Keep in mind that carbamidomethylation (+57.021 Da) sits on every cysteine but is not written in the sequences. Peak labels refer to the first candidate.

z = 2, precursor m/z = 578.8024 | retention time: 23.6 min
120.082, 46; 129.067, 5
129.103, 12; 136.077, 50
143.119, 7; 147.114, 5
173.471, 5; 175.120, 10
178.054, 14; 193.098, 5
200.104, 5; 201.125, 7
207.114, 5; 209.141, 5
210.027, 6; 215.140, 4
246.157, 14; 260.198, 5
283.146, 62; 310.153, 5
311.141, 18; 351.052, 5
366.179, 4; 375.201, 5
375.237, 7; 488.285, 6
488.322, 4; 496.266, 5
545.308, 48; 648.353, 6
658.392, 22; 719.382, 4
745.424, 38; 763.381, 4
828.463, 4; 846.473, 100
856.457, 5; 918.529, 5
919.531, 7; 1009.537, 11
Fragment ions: y1 175.12 | y2 246.16 | y3 375.20 | y4 488.29 | y5 545.31 | y6 658.39 | y7 745.42 | y8 846.47 | y9 1009.54 | b2 311.14 | y8-H2O 828.46 | y9-H2O++ 496.27 | a2 283.15 | internal-SL 201.13 | immonium F 120.08 | immonium Y 136.08
First choice: FYTSLGIEAR - confident, 99%
Elemental formula: C53H81N13O16
Calculated monoisotopic mass: 1155.5924 Da
Precursor error: -1.9 ppm
Share of listed intensity explained: 76%
Residues whose order the peaks leave open: none

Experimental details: The sample derives from Candidatus Kuenenia stuttgartensis. Cell extract of the anammox bacterium Kuenenia stuttgartiensis strain CSTR1 was separated by size exclusion chromatography into 0.5 mL fractions. Each fraction and the crude extract were analysed by shotgun proteomics to map protein elution profiles. The sample: run type: fraction series; strain: CSTR1; material: cell extract; extract: size exclusion fraction F3 (0.5 mL); fraction: F3. Cleavage enzyme: trypsin. MS instrument: Orbitrap Fusion | fragmentation: HCD.